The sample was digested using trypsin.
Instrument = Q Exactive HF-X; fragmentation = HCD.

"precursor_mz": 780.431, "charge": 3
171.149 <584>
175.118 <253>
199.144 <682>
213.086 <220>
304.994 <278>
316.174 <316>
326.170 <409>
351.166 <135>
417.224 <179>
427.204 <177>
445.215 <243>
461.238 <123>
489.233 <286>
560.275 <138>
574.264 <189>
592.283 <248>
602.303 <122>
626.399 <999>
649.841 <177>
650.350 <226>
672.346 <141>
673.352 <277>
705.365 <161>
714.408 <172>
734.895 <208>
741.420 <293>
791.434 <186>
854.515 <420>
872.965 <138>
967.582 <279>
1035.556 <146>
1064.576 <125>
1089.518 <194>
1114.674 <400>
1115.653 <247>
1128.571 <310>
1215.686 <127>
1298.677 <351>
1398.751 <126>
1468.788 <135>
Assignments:
ion	m/z
y3	351.166
y6	672.346
y11	1128.571
y13	1298.677
y13^2	649.841
y15	1468.788
y15^2	734.895
y16^2	791.434
y17^2	872.965
y20^2	1035.556
b2	199.144
y11-64	1064.576
a2	171.149
internal PDL	326.170
internal PDLY	489.233
internal PDLYIA	673.352
Candidates:
#1 VVAPDLYIAVGISGAIQHLAGM[Oxidation]K, probable, 90%
Mods: oxidation on M22
Explained intensity: 41%
Bonds covered: 9 of 22
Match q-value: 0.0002
Residues the ladder does not order: P4-L6, A9-V10, G11-I12, S13-Q17, H18-A20, G21-K23